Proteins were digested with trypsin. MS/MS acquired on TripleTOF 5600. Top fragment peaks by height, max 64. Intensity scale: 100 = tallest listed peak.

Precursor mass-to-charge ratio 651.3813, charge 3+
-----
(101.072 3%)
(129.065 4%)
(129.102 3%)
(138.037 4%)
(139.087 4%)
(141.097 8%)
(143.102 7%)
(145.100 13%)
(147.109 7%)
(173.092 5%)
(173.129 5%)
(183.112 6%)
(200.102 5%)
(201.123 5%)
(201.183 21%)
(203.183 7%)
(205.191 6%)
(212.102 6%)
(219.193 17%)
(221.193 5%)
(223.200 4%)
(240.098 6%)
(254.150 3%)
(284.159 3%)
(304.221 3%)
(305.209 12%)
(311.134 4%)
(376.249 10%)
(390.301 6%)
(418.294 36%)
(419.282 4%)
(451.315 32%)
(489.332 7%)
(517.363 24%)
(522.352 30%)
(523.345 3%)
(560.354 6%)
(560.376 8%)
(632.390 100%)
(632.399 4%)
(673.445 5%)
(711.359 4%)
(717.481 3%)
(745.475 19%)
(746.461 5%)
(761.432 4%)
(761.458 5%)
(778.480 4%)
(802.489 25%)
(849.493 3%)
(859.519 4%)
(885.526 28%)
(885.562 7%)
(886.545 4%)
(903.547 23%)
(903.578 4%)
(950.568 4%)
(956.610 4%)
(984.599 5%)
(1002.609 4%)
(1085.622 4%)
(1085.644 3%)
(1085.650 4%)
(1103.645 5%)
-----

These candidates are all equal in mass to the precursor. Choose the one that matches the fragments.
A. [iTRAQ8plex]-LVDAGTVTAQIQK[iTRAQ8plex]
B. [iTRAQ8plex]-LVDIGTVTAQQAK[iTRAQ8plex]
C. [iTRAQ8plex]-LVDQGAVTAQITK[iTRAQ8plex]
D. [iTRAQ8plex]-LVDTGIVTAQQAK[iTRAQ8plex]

B, sequence [iTRAQ8plex]-LVDIGTVTAQQAK[iTRAQ8plex]. The number of matched b and y ions is 4 for A, 13 for B, 4 for C and 11 for D.

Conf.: 99%
Interpreted peaks: 101.072: imm. Q, 173.092: int TA, 173.129: int TV-CO, 183.112: int TV-H2O, 200.102: int AQ, 201.123: int TV, 305.209: whole tag, 390.301: a1, 418.294: b1, 451.315: y1, 517.363: b2, 522.352: y2, 632.390: b3, 632.399: y3-H2O, 717.481: a4, 745.475: b4, 761.458: y4-NH3, 778.480: y4, 802.489: b5, 849.493: y5, 885.526: b6-H2O, 903.547: b6, 950.568: y6, 984.599: b7-H2O, 1002.609: b7, 1085.650: b8-H2O, 1103.645: b8